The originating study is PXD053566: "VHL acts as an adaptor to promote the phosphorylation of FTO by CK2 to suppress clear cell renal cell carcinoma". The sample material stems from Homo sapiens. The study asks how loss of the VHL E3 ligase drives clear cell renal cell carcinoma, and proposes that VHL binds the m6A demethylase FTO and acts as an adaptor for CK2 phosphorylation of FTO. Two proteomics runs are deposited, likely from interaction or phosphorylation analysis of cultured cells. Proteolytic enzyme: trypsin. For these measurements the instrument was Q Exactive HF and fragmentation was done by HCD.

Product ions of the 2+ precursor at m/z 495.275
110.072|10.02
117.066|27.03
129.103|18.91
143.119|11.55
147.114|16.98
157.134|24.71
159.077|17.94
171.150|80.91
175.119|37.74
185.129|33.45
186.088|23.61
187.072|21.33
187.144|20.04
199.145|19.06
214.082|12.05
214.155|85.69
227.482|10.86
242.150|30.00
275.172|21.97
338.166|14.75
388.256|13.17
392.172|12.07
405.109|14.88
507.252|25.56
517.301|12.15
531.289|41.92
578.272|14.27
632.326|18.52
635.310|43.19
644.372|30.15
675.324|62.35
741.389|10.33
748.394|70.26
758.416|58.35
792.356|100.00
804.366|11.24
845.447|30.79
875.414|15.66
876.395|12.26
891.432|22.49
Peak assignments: a2 = 214.155, y7 = 748.394, y6 = 635.310, y1 = 175.119, b2 = 242.150, y5 = 507.252
Putative peptide: (cam)-ALLQSSASR (fair)
Precursor neutral mass: 988.535 Da